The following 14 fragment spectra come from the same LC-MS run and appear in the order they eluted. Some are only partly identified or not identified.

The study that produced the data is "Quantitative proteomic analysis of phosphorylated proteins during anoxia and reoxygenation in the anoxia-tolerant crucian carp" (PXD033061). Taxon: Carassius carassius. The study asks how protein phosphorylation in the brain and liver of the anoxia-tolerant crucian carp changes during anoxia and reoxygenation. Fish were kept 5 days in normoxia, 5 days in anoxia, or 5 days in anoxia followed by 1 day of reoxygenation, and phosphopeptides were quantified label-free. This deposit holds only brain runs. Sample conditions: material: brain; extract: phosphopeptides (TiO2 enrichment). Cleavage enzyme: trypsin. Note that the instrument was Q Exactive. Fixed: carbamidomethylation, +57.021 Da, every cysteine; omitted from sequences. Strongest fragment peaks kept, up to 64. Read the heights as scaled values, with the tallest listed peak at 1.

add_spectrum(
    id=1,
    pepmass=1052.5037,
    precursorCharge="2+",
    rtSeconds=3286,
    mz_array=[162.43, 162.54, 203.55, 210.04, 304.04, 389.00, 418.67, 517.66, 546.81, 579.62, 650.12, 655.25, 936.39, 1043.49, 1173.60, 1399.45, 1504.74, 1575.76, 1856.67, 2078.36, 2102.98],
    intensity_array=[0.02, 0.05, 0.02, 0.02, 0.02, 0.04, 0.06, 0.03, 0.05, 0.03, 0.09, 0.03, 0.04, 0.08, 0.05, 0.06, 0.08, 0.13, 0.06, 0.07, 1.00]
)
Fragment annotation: 1043.49 (precursor-18(2+)); 1173.60 (y11); 1504.74 (y14); 1575.76 (y15)
Top hit: EAEAQAAMEQASEGSLTRPK (weak)

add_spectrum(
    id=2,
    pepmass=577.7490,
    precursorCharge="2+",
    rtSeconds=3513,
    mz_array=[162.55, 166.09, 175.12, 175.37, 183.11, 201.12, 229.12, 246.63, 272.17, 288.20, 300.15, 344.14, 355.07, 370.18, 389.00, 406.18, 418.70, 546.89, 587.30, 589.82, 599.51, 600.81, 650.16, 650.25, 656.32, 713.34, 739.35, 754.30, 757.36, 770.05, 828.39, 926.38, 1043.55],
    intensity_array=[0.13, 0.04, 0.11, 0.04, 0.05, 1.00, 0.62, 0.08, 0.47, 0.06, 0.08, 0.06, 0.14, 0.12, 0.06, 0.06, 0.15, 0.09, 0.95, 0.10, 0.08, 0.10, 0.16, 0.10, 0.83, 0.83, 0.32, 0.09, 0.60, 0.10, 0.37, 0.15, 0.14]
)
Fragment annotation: 175.12 (y1); 201.12 (a2); 229.12 (b2); 272.17 (y2); 300.15 (b3); 587.30 (y5); 656.32 (y6-98); 754.30 (y6); 757.36 (y7-98); 828.39 (y8-98); 926.38 (y8)
Top hit: DLATS[Phospho]PSMPR (very strong)
Elemental formula: C44H76N13O19PS | Precursor error: -0.4 ppm | Matched intensity: 64%

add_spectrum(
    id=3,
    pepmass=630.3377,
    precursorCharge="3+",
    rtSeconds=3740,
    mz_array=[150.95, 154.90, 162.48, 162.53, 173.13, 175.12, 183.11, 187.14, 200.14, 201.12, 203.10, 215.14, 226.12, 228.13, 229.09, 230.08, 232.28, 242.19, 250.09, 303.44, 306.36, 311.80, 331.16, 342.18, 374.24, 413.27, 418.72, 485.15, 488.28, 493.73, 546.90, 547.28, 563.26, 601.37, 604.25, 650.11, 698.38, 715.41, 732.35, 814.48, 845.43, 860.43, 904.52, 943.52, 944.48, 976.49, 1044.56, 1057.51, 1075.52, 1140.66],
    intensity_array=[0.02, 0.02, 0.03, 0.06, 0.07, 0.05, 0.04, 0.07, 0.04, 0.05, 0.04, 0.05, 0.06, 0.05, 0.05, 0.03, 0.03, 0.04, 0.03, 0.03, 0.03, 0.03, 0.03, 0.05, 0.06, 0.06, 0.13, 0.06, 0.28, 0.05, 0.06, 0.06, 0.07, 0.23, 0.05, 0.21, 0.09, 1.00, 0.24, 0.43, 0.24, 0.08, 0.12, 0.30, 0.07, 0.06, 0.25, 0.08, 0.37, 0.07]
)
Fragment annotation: 173.13 (int SL-28); 183.11 (int SL-18); 187.14 (int LT-28); 200.14 (int NL-28); 201.12 (int SL); 215.14 (int LT); 228.13 (int NL); 229.09 (int NN); 230.08 (int ND); 242.19 (b2); 342.18 (int NLN); 374.24 (y3); 488.28 (y4); 601.37 (y5); 698.38 (y6-17); 715.41 (y6); 732.35 (b7); 814.48 (y7); 845.43 (b8); 943.52 (y8); 1044.56 (y9); 1057.51 (b10-18); 1075.52 (b10)
Top hit: IKSNDSSLTEVNLNNIK (very strong)
Elemental formula: C79H137N23O30 | Precursor error: +0.6 ppm | Matched intensity: 72%

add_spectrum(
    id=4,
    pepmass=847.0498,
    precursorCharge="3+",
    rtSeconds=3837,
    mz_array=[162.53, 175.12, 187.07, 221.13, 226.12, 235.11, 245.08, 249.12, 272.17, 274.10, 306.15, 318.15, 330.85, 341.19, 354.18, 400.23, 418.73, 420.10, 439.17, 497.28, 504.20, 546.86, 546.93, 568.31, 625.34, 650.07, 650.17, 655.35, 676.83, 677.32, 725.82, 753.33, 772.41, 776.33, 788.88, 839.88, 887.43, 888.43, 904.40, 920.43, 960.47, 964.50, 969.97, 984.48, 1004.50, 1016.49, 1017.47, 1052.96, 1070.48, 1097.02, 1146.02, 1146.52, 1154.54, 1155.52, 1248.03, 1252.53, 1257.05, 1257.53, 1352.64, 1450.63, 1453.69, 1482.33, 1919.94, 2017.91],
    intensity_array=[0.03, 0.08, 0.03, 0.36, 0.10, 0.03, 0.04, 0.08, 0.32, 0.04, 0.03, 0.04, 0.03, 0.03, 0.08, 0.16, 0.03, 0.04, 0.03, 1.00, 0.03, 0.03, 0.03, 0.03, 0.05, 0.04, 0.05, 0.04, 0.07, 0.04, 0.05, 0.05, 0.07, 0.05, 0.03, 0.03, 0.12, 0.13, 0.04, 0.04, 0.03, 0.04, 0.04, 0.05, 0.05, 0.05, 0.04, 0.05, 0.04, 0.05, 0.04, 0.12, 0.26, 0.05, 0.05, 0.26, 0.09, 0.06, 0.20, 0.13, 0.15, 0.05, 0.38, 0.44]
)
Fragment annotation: 175.12 (y1); 187.07 (int GE); 221.13 (a2); 226.12 (int PQ); 249.12 (b2); 272.17 (y2); 274.10 (int GES); 306.15 (b3); 341.19 (y3-98); 354.18 (int PQQ); 439.17 (y3); 504.20 (b5-18); 568.31 (int PQQLT); 655.35 (y6-98); 676.83 (y13-98(2+)); 725.82 (y13(2+)); 753.33 (y6); 776.33 (y14(2+)); 960.47 (y18-98(2+)); 1052.96 (y19(2+)); 1097.02 (y21-98(2+)); 1146.02 (y21(2+)); 1154.54 (y11-98); 1252.53 (y11); 1352.64 (y13-98); 1450.63 (y13); 1453.69 (y14-98); 1919.94 (y18-98); 2017.91 (y18)
Top hit: TFGESPQQLTPTPTEGDGEKS[Phospho]PR (very strong)
Elemental formula: C104H164N29O43P | Precursor error: +0.0 ppm | Matched intensity: 55%

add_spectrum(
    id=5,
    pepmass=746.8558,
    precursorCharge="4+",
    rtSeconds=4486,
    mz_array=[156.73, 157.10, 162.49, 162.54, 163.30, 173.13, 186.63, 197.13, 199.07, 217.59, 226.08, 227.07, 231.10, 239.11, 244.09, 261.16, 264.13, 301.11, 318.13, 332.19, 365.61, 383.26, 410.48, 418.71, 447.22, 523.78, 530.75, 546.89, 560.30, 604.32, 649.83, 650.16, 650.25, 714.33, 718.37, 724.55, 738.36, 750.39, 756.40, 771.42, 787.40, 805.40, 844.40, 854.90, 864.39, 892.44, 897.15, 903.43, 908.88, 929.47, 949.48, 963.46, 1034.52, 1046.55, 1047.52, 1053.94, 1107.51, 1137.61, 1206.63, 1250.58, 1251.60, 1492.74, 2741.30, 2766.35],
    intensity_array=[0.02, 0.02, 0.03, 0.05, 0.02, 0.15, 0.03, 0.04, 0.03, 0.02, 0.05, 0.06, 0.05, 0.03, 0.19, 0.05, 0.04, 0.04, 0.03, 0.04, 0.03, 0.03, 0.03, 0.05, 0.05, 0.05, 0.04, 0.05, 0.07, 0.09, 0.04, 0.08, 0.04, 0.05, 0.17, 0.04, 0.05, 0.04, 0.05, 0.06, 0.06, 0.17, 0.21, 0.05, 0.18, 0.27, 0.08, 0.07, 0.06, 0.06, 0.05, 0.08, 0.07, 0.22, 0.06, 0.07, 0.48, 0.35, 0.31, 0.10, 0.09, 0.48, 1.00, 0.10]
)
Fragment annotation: 226.08 (b2-18); 227.07 (b2-17); 244.09 (b2); 261.16 (y2); 301.11 (b3); 332.19 (y3); 447.22 (y4); 560.30 (y5); 718.37 (y7); 787.40 (y8-18); 805.40 (y8); 844.40 (y18(2+)); 892.44 (y9); 963.46 (y10); 1034.52 (y11); 1250.58 (y13); 2741.30 (y28)
Top hit: DQGTSMSHLNLISGGHVESAASSGTLDANK (strong)
Elemental formula: C121H198N38O48S | Precursor error: -0.0 ppm | Matched intensity: 39%

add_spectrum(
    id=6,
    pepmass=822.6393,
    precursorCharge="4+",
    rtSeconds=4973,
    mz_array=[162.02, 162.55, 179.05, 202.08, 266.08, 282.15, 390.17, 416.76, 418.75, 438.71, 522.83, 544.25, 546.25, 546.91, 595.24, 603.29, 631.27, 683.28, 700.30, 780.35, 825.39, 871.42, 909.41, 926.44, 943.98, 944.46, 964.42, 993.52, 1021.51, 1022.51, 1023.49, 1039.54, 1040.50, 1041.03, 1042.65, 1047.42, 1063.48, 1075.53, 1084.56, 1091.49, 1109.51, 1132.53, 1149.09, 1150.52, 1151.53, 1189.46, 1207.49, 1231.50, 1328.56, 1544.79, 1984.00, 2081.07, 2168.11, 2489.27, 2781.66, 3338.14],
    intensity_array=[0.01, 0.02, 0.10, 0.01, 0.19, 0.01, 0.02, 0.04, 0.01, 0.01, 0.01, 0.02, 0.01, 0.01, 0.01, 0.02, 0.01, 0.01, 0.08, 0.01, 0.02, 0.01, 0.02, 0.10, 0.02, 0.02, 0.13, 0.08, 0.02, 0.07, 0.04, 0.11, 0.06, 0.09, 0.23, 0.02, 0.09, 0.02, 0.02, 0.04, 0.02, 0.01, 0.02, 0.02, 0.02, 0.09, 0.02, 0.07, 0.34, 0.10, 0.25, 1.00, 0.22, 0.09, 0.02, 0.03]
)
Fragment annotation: 202.08 (b2); 282.15 (int SPP); 416.76 (y7(2+)); 544.25 (b5); 595.24 (b11-18(2+)); 631.27 (b6); 700.30 (b7-98); 943.98 (y16(2+)); 1041.03 (y18(2+)); 1042.65 (y9); 1075.53 (y19-18(2+)); 1084.56 (y19(2+)); 1109.51 (b11-98); 1189.46 (b11-18); 1207.49 (b11); 1544.79 (y13); 1984.00 (y17); 2081.07 (y18); 2168.11 (y19)
Top hit: SNEGRSS[Phospho]PPQSPPNEVEEEDPLPPIRPPR (strong)
Elemental formula: C136H216N41O52P | Precursor error: +0.8 ppm | Matched intensity: 54%

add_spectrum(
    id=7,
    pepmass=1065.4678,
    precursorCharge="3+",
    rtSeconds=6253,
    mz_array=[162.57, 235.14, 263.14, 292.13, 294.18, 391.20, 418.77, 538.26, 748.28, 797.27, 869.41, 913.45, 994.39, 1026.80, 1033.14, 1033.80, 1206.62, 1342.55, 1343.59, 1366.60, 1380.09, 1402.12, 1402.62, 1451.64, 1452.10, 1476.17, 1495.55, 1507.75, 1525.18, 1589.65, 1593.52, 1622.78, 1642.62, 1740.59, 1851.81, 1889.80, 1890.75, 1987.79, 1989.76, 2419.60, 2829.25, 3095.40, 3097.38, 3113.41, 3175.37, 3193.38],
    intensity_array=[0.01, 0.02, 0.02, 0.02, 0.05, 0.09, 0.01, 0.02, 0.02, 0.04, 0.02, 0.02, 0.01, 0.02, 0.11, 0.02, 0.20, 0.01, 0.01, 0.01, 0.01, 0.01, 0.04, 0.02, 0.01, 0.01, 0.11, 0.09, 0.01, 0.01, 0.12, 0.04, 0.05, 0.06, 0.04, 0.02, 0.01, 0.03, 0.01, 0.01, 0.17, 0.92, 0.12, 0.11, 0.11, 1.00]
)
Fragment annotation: 294.18 (y2); 869.41 (y17(2+)); 1206.62 (y12); 1342.55 (b11); 1366.60 (b26-98(2+)); 1380.09 (b25(2+)); 1402.12 (b27-98(2+)); 1507.75 (y15); 1622.78 (y16)
Top hit: [Acetyl]-ALSLS[Phospho]QDRSFDDDDSVDGSRPSSAQAAFK (very weak); else [Acetyl]-ALSLSQDRS[Phospho]FDDDDSVDGSRPSSAQAAFK (very weak); else [Acetyl]-ALS[Phospho]LSQDRSFDDDDSVDGSRPSSAQAAFK (very weak)
The doubt is over which residue is modified.

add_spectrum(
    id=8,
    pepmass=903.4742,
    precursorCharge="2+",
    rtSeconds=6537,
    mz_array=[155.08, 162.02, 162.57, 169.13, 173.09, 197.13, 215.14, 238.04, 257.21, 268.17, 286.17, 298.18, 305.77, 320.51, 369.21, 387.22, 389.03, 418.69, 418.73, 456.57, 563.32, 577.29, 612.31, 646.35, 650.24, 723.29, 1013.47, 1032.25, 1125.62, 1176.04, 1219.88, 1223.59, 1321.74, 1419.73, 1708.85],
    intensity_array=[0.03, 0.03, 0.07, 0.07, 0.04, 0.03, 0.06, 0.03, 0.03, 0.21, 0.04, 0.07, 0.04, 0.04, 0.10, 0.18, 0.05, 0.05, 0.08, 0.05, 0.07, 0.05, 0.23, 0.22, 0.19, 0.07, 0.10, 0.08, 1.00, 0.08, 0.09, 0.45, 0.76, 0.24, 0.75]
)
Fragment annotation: 155.08 (b2-18); 169.13 (int PV-28); 173.09 (b2); 197.13 (int PV); 215.14 (int TL); 268.17 (b3-18); 286.17 (b3); 298.18 (int TPV); 369.21 (b4-18); 387.22 (b4); 563.32 (y11-98(2+)); 612.31 (y11(2+)); 646.35 (y6); 1013.47 (y9); 1125.62 (y11-98); 1223.59 (y11); 1321.74 (y13-98); 1419.73 (y13)
Top hit: ATLTPVPITVS[Phospho]PTATTR (moderate); else ATLTPVPIT[Phospho]VSPTATTR (very weak)
The doubt is over which residue is modified.

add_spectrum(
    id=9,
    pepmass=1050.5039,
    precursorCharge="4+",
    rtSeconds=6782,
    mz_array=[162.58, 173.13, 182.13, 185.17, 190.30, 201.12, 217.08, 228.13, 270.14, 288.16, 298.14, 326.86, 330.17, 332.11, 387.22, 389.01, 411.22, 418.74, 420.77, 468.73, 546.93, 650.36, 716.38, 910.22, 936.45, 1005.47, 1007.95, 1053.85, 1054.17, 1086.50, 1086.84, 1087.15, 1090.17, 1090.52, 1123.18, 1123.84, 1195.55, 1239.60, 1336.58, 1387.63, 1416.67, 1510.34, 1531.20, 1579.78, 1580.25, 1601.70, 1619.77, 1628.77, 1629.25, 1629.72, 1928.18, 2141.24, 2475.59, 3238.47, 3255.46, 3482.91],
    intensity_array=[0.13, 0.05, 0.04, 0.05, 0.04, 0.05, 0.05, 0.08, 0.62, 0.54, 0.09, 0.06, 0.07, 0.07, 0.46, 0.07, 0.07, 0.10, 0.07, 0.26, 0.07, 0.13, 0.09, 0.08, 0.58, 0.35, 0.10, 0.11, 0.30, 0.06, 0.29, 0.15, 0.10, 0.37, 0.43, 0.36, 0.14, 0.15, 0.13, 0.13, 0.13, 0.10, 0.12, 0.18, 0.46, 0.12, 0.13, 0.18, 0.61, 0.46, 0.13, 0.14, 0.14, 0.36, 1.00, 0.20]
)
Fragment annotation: 270.14 (b3-18); 288.16 (b3); 330.17 (int LDT); 387.22 (b4); 716.38 (b7); 1005.47 (y9); 1007.95 (y18(2+)); 1195.55 (y33(3+)); 1416.67 (y14-98); 1531.20 (y29-98(2+)); 1579.78 (y30-98(2+)); 1580.25 (y29(2+)); 1601.70 (y15); 1619.77 (y30-18(2+)); 1628.77 (y30(2+)); 3238.47 (y30-18)
Top hit: SSLVLDTVQPVTQTDATQGKDYLHSAGTIS[Phospho]PTSSLEEDK (moderate); else SSLVLDTVQPVTQTDATQGKDY[Phospho]LHSAGTISPTSSLEEDK (very weak); else SSLVLDTVQPVTQTDATQGKDYLHSAGT[Phospho]ISPTSSLEEDK (very weak)
The doubt is over which residue is modified.

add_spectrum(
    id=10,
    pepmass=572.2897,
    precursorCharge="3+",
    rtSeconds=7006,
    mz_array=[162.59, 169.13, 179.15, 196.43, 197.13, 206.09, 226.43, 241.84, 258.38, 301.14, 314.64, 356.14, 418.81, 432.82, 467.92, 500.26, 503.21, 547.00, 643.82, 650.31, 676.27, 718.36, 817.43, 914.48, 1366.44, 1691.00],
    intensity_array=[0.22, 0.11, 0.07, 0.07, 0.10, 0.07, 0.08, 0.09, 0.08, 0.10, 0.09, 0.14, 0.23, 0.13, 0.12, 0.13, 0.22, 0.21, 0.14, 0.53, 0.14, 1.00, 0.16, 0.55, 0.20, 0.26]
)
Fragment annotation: 356.14 (int PEE); 500.26 (y4); 503.21 (int PEEF); 643.82 (y11-17(2+)); 718.36 (y6); 817.43 (y7); 914.48 (y8)
Top hit: ANPEEFIPVFANNPR (strong)
Elemental formula: C78H115N21O23 | Precursor error: -0.1 ppm | Matched intensity: 45%

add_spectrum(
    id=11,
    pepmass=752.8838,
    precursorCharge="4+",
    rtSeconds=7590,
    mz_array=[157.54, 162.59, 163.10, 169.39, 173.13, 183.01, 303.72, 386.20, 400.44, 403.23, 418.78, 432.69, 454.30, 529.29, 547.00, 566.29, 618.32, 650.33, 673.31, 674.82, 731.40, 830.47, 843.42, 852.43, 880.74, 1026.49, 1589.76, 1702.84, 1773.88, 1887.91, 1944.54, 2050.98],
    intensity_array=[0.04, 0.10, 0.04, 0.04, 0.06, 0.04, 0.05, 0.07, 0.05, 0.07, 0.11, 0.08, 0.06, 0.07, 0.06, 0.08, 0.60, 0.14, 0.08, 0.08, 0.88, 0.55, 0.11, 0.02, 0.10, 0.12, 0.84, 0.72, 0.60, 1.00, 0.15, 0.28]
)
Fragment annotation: 386.20 (y3-17); 403.23 (y3); 618.32 (y5); 731.40 (y6); 830.47 (y7); 1589.76 (b13); 1702.84 (b14); 1773.88 (b15); 1887.91 (b16); 2050.98 (b17)
Top hit: [Gln->pyro-Glu]-QKHPDKEMEQLIELANYQVLSQQQK (strong)
Elemental formula: C131H210N36O43S | Precursor error: -0.4 ppm | Matched intensity: 77%

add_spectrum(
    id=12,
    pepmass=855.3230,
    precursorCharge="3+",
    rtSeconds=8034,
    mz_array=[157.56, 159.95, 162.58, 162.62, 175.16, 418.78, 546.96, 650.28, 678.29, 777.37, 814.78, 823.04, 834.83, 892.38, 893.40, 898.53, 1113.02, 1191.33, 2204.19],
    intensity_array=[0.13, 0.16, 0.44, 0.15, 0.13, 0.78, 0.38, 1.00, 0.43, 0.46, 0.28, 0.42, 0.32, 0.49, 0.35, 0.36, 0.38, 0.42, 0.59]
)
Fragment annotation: 678.29 (y6); 777.37 (y7); 892.38 (y8)
Top hit: TEDGEWEWS[Phospho]DDELDVESEEGK (very weak); else T[Phospho]EDGEWEWSDDELDVESEEGK (very weak)
The doubt is over which residue is modified.

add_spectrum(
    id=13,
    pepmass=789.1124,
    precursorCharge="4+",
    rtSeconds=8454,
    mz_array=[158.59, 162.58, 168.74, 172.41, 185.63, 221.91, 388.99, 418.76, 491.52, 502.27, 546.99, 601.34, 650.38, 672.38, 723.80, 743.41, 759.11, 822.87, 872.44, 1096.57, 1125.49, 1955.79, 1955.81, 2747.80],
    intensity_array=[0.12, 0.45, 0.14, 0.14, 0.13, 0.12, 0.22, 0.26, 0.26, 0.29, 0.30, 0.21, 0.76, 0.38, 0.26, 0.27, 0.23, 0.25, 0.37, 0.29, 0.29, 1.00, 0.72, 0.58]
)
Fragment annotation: 502.27 (y4); 601.34 (y5); 672.38 (y6); 743.41 (y7); 1955.79 (b18)
Top hit: S[Phospho]QSKGS[Phospho]VTQAHLEEAGNAIAAAEAAVQQAR (very weak); else S[Phospho]QS[Phospho]KGSVTQAHLEEAGNAIAAAEAAVQQAR (very weak); else S[Phospho]QSKGSVT[Phospho]QAHLEEAGNAIAAAEAAVQQAR (very weak); else SQS[Phospho]KGS[Phospho]VTQAHLEEAGNAIAAAEAAVQQAR (very weak)
The doubt is over which residue is modified.

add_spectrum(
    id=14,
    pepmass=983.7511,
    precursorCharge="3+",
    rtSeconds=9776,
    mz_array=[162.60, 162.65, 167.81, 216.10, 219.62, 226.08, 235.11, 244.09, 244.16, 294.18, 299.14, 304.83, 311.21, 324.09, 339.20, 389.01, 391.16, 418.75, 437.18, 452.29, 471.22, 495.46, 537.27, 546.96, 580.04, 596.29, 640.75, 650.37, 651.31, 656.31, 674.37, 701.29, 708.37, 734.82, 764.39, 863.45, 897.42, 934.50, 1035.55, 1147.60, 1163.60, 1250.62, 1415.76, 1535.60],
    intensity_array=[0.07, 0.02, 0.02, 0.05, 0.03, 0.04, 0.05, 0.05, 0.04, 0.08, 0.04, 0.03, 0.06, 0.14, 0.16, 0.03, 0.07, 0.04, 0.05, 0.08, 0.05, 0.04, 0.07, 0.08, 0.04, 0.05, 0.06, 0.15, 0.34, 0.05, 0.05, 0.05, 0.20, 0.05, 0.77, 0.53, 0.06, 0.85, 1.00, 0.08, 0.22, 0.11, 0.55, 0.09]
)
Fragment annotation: 216.10 (int SQ); 235.11 (int SF); 244.09 (b3-18); 294.18 (y2); 391.16 (b4-18); 537.27 (y4); 596.29 (int PVHFD); 651.31 (y5); 764.39 (y6); 863.45 (y7); 934.50 (y8); 1035.55 (y9); 1163.60 (y10)
Top hit: SSSFS[Phospho]PVHFDS[Phospho]VDFSQTAVLNNEFK (very weak); else SS[Phospho]SFS[Phospho]PVHFDSVDFSQTAVLNNEFK (very weak); else SSS[Phospho]FS[Phospho]PVHFDSVDFSQTAVLNNEFK (very weak); else S[Phospho]SSFS[Phospho]PVHFDSVDFSQTAVLNNEFK (very weak)
The doubt is over which residue is modified.